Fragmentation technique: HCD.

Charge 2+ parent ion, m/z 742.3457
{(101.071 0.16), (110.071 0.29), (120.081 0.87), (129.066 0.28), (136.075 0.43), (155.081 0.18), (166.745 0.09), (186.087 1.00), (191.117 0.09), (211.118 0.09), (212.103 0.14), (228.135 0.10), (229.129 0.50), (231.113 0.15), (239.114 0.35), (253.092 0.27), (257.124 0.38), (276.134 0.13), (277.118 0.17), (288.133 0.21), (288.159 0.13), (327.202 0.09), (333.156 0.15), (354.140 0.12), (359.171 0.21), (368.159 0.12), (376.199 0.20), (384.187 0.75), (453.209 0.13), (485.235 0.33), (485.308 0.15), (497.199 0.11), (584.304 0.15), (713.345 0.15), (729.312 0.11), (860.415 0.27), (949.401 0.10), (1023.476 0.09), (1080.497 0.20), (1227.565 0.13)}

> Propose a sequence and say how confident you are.
GAGAFGYFEVTHDI
Est. probability: 99%

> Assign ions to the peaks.
m/z 384.187: y3 +HDI
m/z 485.235: y4 +T
m/z 584.304: y5 +V
m/z 713.345: y6 +E
m/z 860.415: y7 +F
m/z 1023.476: y8 +Y
m/z 1080.497: y9 +G
m/z 1227.565: y10 +F
m/z 129.066: b2 +GA
m/z 186.087: b3 +G
m/z 257.124: b4 +A
m/z 239.114: b4-H2O
m/z 101.071: a2
m/z 229.129: a4
m/z 253.092: int. HD
m/z 276.134: int. GAF
m/z 277.118: int. FE
m/z 333.156: int. GAFG
m/z 354.140: int. THD
m/z 368.159: int. FGY
m/z 453.209: int. VTHD
m/z 497.199: int. GYFE
m/z 110.071: imm(H)
m/z 120.081: imm(F)
m/z 136.075: imm(Y)

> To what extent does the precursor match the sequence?
From the calculated m/z, 742.3462, an error of -0.7 ppm follows.

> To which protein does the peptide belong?
Catalase (CAT, P04040), residues 78 to 91.

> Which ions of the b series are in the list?
b2, b3 and b4.